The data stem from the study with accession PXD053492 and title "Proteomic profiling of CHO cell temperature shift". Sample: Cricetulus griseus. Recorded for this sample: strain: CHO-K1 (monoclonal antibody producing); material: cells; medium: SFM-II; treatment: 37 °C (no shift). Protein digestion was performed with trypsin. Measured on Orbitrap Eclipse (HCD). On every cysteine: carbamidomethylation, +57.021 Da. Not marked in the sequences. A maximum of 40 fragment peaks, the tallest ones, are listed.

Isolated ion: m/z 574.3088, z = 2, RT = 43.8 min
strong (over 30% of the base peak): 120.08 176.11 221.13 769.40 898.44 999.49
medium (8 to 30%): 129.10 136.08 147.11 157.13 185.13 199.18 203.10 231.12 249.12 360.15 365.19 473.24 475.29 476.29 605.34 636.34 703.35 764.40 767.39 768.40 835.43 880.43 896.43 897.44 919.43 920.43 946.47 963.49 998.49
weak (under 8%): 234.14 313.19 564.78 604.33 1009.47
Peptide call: LAQAQSALMSK
Confidence in the match: 0.99
Modifications: none | Chemical formula: C48H86N14O16S | Mass error: -3.2 ppm | Residues the ladder does not order: L1-A2, S6-L8
Fragment ions:
147.11	y1+
234.14	y2+
365.19	y3+
636.34	y6+
764.40	y7+
835.43	y8+
963.49	y9+
185.13	b2+
313.19	b3+
129.10	y1-H2O+
946.47	y9-NH3+
473.24	y9-H2O++
157.13	a2+